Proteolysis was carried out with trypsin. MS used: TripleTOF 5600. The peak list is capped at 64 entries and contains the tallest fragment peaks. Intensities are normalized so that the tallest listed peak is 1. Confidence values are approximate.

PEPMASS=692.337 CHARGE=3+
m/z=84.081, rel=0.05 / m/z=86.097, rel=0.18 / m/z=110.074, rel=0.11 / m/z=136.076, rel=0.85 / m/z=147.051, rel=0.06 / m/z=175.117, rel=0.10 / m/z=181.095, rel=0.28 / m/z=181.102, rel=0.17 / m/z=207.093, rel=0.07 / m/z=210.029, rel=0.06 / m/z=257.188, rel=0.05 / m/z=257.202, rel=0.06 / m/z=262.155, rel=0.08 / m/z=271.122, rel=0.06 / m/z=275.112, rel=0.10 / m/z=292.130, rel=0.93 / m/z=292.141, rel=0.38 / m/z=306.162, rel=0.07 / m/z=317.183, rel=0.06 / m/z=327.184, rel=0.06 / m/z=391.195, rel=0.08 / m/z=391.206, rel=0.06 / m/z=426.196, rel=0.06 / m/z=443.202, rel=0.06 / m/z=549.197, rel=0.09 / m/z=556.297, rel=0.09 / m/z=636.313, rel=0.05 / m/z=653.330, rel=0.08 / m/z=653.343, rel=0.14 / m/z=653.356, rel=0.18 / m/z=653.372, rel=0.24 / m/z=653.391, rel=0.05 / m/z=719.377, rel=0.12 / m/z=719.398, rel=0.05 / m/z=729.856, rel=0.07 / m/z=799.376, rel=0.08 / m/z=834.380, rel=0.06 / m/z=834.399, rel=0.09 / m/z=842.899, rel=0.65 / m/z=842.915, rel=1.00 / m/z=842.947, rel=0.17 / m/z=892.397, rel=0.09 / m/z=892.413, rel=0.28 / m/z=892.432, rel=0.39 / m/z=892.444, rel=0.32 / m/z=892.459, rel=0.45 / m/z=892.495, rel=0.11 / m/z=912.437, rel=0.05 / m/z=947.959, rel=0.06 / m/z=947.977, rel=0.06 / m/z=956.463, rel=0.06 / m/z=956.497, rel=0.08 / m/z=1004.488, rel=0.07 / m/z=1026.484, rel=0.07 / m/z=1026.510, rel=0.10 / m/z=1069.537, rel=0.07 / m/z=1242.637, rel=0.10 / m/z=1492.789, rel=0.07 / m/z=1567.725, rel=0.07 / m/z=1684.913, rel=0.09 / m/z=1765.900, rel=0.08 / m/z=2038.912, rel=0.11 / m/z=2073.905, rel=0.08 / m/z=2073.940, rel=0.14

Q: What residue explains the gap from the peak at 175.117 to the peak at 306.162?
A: Gap 131.045: methionine (M), residue mass 131.040.

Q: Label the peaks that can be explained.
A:
- Imm-L/I, 86.10
- Imm-H, 110.07
- Imm-Y, 136.08
- y1, 175.12
- b2, 292.13
- y2, 306.16
- y5 2+, 327.18
- b3, 391.20
- y3-NH3, 426.20
- y4, 556.30
- y5, 653.36
- y12 2+, 729.86
- y14-NH3 2+, 834.40
- y14 2+, 842.90
- y15 2+, 892.44
- y7, 912.44
- y16-NH3 2+, 947.96
- y16 2+, 956.46
- y9, 1026.51

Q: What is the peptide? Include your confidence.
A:
- YQVPERFEGGQMPLHMR - confident

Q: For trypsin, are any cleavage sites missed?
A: 1 in total, after R6.

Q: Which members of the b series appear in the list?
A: b2 and b3.

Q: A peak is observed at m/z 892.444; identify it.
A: The peak at m/z 892.444 comes from y15 2+, that is, the last 15 residues (VPERFEGGQMPLHMR), charge 2+.